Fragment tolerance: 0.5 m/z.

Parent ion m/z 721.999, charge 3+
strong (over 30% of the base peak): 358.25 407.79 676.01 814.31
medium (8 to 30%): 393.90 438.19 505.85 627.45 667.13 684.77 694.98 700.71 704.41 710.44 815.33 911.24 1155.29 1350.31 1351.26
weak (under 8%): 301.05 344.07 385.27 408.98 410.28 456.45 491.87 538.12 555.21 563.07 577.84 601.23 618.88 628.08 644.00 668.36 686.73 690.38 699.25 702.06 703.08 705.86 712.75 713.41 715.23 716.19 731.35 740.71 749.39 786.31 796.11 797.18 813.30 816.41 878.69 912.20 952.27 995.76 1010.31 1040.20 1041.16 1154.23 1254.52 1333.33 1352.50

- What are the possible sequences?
  (tmt)-AHYNVPVNEDEEEM(ox)SR
Est. probability: 0.99

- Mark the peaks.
  301.05 is b1, 358.25 is b4++, 407.79 is b5++, 438.19 is b2, 505.85 is b7++, 538.12 is y4, 601.23 is b3, 627.45 is b9++ or y10++, 667.13 is y5, 676.01 is y11++, 684.77 is b10++, 715.23 is b4, 716.19 is b4 13C, 749.39 is b11++, 786.31 is a5, 796.11 is y6, 814.31 is b5, 815.33 is b5 13C, 911.24 is y7, 912.20 is y7 13C, 1040.20 is y8, 1041.16 is y8 13C, 1154.23 is y9, 1350.31 is y11, 1351.26 is y11 13C